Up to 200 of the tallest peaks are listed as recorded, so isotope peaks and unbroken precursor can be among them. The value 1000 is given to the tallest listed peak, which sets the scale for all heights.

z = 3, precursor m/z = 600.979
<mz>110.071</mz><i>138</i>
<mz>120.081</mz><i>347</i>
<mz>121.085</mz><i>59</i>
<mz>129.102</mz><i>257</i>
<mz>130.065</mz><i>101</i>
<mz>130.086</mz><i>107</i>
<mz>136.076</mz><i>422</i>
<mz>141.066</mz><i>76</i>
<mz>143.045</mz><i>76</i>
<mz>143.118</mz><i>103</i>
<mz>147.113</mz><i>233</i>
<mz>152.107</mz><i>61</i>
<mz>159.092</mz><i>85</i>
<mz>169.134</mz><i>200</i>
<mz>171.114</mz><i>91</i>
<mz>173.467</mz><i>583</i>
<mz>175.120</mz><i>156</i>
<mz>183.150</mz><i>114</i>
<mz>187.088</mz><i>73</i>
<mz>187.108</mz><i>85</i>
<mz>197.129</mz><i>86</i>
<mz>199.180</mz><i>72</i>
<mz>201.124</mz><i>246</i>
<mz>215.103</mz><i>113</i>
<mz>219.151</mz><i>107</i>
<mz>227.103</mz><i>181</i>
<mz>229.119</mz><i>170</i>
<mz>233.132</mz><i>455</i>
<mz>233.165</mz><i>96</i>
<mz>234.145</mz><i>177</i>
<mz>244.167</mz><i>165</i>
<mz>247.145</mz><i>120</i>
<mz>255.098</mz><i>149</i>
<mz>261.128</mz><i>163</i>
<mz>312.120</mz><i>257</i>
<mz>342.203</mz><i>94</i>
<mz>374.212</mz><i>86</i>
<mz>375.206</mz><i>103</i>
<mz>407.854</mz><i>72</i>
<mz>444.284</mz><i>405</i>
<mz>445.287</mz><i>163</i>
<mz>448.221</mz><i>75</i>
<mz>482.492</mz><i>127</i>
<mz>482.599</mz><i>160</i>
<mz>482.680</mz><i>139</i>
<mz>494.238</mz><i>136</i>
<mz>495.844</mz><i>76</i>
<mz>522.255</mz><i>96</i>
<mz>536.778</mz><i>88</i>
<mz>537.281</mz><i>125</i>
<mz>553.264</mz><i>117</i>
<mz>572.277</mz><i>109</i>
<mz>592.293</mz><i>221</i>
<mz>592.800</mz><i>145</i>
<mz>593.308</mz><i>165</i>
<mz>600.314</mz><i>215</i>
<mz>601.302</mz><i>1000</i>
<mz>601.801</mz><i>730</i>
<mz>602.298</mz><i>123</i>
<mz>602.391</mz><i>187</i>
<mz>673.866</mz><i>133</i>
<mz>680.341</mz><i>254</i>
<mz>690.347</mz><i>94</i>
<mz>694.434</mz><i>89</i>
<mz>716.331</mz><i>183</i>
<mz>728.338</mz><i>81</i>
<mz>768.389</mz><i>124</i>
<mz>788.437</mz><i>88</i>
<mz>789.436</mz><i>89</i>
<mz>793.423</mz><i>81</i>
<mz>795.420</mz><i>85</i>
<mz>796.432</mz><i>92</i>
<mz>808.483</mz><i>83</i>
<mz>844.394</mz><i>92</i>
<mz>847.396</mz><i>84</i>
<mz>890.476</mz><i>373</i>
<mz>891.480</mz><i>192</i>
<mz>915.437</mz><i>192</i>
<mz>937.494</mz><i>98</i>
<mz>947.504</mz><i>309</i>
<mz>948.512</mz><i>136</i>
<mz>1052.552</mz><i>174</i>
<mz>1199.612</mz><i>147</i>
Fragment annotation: 110.071 = immonium H; 120.081 = immonium F; 121.085 = immonium F isotope; 129.102 = y1-H2O; 130.086 = y1-NH3; 147.113 = y1; 197.129 = b2-CH4SO; 233.132 = a2; 234.145 = y2; 261.128 = b2; 342.203 = int. LLD; 374.212 = b3; 444.284 = y4; 445.287 = y4 isotope; 494.238 = int. ENLH; 694.434 = y6; 808.483 = y7; 937.494 = y8; 1052.552 = y9; 1199.612 = y10
Best match: M[Oxidation]LLDIFDENLHPLSK
Match confidence: 99%
Also possible: none in contention
Modified residues: oxidation on M1
Elemental formula: C81H129N19O25S
Calculated mass: 1799.9128 Da
Matched intensity: 25%
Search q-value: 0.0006
Organism: Homo sapiens
Precursor neutral mass: 1799.915 Da
Stretches of unproven order: M1-L2, D4-I5, L10-H11, P12-L13

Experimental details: The sample is from Homo sapiens. Sample details: material: immortalized podocytes, streptavidin pulldown; treatment: BioID bait Rac1; genotype: nucleotide-free mutant. The proteins had been digested by trypsin. Instrument of acquisition: Orbitrap Fusion.